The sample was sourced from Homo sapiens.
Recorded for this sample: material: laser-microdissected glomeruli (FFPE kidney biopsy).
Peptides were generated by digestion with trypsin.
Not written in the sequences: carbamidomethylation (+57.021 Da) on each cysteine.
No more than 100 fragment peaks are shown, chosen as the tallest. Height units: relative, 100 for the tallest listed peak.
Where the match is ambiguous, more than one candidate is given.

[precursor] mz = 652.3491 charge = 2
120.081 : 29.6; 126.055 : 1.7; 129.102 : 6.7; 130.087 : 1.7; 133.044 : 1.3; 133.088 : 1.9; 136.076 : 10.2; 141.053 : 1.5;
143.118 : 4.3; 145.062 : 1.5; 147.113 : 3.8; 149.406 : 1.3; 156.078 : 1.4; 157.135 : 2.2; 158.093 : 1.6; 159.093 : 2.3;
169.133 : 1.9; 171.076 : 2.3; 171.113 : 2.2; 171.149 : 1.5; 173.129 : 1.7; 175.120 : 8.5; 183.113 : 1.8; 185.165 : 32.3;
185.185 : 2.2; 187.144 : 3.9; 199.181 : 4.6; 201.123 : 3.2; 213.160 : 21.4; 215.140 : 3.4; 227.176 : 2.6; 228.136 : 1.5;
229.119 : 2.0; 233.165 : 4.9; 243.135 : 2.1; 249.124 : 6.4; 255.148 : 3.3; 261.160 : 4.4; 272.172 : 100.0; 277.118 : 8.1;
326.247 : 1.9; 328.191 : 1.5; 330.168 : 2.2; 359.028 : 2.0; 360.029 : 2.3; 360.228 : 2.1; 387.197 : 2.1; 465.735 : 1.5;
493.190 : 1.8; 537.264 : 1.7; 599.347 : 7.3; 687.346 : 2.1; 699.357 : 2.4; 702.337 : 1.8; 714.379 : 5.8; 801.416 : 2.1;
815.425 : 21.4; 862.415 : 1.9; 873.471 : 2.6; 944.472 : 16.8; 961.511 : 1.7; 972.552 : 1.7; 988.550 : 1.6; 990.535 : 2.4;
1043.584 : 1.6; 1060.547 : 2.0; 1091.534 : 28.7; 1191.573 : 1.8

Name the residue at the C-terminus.
Arginine, R.

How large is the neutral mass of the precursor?
The m/z less the proton mass (1.00728), all multiplied by 2, is 1302.684 Da.

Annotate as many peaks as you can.
120.08: imm. F | 158.09: y1-NH3 | 175.12: y1 | 185.17: a2 | 201.12: int(DL-CO) | 213.16: b2 | 229.12: int(DL) | 233.17: int(LF-CO) | 249.12: int(FE-CO) | 255.15: y2-NH3 | 261.16: int(LF) | 272.17: y2 | 277.12: int(FE) | 330.17: int(TDL) | 360.23: b3 | 387.20: y3 | 493.19: int(FETD) | 537.26: y9-H2O 2+ | 599.35: y5 | 687.35: b6-H2O | 714.38: y6 | 815.43: y7 | 944.47: y8 | 1091.53: y9

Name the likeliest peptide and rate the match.
VLFETDLVN[Deamidated]PR
Assignment confidence: 99%

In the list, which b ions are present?
b2 and b3.